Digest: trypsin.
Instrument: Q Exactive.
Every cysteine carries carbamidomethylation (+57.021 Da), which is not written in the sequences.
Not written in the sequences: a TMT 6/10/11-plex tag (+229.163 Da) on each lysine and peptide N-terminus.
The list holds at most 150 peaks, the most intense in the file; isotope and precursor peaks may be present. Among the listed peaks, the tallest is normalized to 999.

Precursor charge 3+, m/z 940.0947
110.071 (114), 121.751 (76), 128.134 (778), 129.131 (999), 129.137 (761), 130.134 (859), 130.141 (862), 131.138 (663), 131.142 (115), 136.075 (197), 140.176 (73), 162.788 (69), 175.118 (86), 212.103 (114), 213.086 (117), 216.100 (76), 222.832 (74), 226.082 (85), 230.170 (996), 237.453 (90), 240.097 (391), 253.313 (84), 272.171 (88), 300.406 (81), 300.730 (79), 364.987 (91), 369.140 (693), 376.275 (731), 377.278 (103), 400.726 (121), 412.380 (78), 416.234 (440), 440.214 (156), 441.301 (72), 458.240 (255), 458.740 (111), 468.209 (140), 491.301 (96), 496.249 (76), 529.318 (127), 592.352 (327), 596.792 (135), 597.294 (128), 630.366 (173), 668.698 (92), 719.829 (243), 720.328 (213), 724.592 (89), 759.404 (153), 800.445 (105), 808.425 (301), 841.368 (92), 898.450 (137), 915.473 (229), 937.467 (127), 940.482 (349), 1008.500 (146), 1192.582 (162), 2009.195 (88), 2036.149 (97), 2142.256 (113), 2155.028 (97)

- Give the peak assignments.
  376.275 [y1 +K], 491.301 [y2 +D], 592.352 [y3 +T], 808.425 [y5 +SE], 937.467 [y6 +E], 1008.500 [y7 +A], 800.445 [b5], 400.726 [b5^2], 915.473 [b6 +D], 458.240 [b6^2], 1192.582 [b8 +YN], 596.792 [b8^2], 719.829 [b10^2 +MD], 841.368 [b12^2 +EN], 898.450 [b6-NH3], 136.075 [immonium Y], 230.170 [cleaved tag], 128.134 [tag reporter], 129.131 [tag reporter], 129.137 [tag reporter], 130.134 [tag reporter], 130.141 [tag reporter], 131.138 [tag reporter], 131.142 [tag reporter], 377.278 [y1 iso1], 458.740 [b6^2 iso1], 597.294 [b8^2 iso1], 720.328 [b10^2 iso1]

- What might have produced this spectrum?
  LRGEDDYNMDENEAESETDK (confidence 99%)

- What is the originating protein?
  Golgi membrane protein 1 (GOLM1, Q8NBJ4), residues 345 to 364.

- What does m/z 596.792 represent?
  The ion b8^2 accounts for m/z 596.792: the first 8 residues (LRGEDDYN), charge 2+.

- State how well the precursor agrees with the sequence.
  Calculation gives m/z 940.0957, hence an error of -1.1 ppm.

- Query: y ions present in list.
  y1, y2, y3, y5, y6 and y7.